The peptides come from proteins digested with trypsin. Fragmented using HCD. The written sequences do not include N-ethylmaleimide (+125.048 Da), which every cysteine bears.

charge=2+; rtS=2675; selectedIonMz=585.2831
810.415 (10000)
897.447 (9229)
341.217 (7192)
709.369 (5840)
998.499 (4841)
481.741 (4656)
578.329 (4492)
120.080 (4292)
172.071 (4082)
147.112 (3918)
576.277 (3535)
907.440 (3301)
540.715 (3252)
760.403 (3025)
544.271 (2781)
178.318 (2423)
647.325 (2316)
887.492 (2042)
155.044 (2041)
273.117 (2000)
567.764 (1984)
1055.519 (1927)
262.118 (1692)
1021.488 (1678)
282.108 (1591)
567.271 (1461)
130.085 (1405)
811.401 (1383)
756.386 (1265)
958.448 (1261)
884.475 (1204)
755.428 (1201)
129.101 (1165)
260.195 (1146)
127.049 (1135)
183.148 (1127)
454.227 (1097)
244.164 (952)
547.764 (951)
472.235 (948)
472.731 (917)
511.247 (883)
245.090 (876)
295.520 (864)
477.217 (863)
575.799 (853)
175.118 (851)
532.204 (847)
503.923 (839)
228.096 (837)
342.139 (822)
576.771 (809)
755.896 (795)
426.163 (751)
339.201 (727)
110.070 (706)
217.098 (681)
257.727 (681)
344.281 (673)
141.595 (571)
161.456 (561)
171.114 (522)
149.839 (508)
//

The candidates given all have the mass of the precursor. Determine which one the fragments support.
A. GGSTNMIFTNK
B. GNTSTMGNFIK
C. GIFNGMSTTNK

Candidate B.

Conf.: very high
Interpreted peaks: y7 at 810.415, y8 at 897.447, y6 at 709.369, y9 at 998.499, y5 at 578.329, imm. F at 120.080, b2 at 172.071, y1 at 147.112, p-H2O^2 at 576.277, b2-NH3 at 155.044, b3 at 273.117, int NF at 262.118, y1-NH3 at 130.085, y1-H2O at 129.101, y2 at 260.195, y10-H2O^2 at 547.764, b4-H2O at 342.139, p-NH3^2 at 576.771